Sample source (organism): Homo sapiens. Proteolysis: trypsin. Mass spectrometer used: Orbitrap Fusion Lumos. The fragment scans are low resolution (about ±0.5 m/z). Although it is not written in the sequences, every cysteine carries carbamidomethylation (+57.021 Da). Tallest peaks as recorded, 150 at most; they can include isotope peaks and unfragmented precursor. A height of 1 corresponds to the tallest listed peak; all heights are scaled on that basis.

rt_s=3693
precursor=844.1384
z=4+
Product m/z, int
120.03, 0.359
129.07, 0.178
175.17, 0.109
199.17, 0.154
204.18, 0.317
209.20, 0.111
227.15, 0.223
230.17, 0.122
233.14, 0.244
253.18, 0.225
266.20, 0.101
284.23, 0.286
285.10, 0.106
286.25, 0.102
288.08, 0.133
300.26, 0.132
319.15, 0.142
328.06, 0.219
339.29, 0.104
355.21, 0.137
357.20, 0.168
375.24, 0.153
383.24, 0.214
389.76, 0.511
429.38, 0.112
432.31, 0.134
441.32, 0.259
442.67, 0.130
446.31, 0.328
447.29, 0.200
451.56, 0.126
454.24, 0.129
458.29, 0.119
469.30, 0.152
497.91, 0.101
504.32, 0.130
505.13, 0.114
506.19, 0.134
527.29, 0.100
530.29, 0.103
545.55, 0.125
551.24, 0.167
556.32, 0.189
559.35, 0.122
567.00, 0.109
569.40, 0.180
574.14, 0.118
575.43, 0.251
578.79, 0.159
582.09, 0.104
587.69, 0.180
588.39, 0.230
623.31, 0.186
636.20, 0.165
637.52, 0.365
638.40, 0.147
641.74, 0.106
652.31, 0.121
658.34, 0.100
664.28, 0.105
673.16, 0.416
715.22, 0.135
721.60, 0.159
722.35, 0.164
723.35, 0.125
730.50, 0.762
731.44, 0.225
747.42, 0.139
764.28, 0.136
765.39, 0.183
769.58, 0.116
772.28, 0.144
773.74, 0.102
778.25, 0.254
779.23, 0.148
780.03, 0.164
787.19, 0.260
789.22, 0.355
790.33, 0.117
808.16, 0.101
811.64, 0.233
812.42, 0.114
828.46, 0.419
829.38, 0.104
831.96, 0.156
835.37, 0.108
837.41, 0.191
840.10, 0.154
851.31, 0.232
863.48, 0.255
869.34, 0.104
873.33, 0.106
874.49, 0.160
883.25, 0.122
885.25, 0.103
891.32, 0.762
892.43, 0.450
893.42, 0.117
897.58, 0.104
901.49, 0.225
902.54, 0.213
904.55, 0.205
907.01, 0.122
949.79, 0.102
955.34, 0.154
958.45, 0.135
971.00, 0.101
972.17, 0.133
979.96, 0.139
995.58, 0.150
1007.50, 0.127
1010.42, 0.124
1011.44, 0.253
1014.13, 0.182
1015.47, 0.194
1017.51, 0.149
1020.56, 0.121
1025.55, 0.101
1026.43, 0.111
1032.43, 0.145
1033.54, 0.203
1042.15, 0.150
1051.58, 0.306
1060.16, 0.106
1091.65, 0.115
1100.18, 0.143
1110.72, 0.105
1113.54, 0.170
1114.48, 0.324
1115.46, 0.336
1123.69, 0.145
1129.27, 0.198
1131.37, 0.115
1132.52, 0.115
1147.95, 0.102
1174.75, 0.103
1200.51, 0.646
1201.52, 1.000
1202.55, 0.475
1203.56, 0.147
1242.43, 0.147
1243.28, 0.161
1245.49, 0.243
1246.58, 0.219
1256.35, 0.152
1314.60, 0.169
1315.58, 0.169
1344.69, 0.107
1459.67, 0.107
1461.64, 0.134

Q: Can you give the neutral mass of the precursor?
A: Subtract 1.00728 from the m/z and multiply the result by 4: 3372.524 Da.

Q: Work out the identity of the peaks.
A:
ion	m/z
imm(F)	120.03
y2	204.18
b2 or y4++	253.18
y3	319.15
b6++	389.76
b7++	446.31
b4	527.29
b11++	637.52
y5	652.31
b5	664.28
b12++ or y11++	673.16
b13++ or y12++	730.50
b6	778.25
b6 isotope	779.23
y6	789.22
y6 isotope	790.33
y22+++ or b15-H2O++	828.46
b15++	837.41
b7-H2O	873.33
b7	891.32
b7 isotope	892.43
b16++ or y15++	901.49
y8	1032.43
y9-NH3	1114.48
y20++	1129.27
y9	1131.37
y10	1245.49
y10 isotope	1246.58
y11 or b12	1344.69
y12 or b13	1459.67

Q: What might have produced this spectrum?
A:
  DHNCHNLPEGVADLTQIDVNVQDHFWDGK (very strong, 99%)

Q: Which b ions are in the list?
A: b4, b5, b6, b7, b11 and b15.

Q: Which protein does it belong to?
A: Scrapie-responsive protein 1 (SCRG1, O75711), residues 35 to 63.

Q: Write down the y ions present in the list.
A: y2, y3, y5, y6, y8, y9, y10 and y20.

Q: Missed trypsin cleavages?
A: Zero missed sites.